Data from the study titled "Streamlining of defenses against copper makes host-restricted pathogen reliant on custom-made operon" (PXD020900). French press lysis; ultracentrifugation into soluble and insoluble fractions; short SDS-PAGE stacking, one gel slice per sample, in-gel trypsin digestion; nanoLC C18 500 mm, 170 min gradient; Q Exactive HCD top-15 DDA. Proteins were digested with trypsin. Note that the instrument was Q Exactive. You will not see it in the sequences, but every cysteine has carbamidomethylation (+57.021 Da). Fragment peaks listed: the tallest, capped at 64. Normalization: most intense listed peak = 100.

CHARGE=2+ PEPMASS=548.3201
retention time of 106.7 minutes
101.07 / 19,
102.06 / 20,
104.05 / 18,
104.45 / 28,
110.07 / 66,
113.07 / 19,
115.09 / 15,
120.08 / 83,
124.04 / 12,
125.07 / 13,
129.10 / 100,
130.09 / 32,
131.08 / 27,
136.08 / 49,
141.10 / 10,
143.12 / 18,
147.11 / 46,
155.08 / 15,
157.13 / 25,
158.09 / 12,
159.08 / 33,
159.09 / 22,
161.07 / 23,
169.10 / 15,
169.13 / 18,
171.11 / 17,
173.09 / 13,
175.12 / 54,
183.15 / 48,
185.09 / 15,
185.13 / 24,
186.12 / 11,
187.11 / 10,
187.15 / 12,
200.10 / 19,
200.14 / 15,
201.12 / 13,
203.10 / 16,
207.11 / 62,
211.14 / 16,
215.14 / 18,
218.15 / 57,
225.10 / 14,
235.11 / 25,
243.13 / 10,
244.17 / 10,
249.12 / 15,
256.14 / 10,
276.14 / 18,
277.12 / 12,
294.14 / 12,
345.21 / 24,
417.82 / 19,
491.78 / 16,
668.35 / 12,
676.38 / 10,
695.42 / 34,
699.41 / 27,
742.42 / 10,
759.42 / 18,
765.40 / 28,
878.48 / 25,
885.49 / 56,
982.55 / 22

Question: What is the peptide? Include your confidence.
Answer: LPWLRPDAK, probability 99%

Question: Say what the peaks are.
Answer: y1 = 147.11, y2 = 218.15, y6 = 699.41, y7 = 885.49, y8 = 982.55, y8++ = 491.78, b2 = 211.14, b7 = 878.48, y1-H2O = 129.10, y1-NH3 = 130.09, y2-H2O = 200.14, y2-NH3 = 201.12, a2 = 183.15, internal PWLRPD = 765.40, immonium W = 159.09

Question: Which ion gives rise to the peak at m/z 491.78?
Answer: m/z 491.78 is labelled y8++, which refers to the last 8 residues (PWLRPDAK), charge 2+.

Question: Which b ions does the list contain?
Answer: b2 and b7.

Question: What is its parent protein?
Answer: S-adenosylmethionine synthase (metK, Q7WQX8), residues 162 to 170.